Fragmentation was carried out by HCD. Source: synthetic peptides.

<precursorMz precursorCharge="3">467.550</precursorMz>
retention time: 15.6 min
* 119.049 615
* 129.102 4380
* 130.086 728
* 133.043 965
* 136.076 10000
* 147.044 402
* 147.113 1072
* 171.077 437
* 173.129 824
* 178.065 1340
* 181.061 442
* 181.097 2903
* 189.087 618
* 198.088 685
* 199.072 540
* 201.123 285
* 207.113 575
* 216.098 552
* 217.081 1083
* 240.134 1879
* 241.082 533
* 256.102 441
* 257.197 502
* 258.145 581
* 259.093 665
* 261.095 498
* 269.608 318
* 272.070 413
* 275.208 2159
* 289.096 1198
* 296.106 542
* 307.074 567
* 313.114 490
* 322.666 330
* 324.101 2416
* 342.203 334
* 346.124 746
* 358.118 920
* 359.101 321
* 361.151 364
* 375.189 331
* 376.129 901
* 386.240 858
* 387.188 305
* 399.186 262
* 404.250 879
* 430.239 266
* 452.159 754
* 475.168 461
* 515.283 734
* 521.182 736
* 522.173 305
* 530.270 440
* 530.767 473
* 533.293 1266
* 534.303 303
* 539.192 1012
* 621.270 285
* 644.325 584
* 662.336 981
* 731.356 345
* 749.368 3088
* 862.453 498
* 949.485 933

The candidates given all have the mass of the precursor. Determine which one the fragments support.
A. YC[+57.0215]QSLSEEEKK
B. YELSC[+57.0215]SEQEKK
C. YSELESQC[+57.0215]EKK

Option A, YC[+57.0215]QSLSEEEKK. Per candidate, the matched b and y ions number 12 for A, 3 for B and 3 for C.

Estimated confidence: 99%
Ions assigned: y1-H2O (129.102), y1-NH3 (130.086), immonium C(cam) (133.043), immonium Y (136.076), y1 (147.113), int SL-CO (173.129), int SE-CO (189.087), int QS-H2O (198.088), int SE-H2O (199.072), int SL (201.123), int QS (216.098), int SE (217.081), int EE-H2O (241.082), y2-H2O (257.197), y4-H2O^2+ (258.145), int EE (259.093), y2 (275.208), int C[+57.0215]Q (289.096), a2 (296.106), y5-H2O^2+ (322.666), b2 (324.101), int SEE (346.124), int C[+57.0215]QS-H2O (358.118), y6^2+ (375.189), int C[+57.0215]QS (376.129), y3-H2O (386.240), int EEK (387.188), y3 (404.250), b3 (452.159), int SEEE (475.168), y4-H2O (515.283), b4-H2O (521.182), y9-H2O^2+ (530.270), y9-NH3^2+ (530.767), y4 (533.293), b4 (539.192), y5-H2O (644.325), y5 (662.336), y6-H2O (731.356), y6 (749.368), y7 (862.453), y8 (949.485)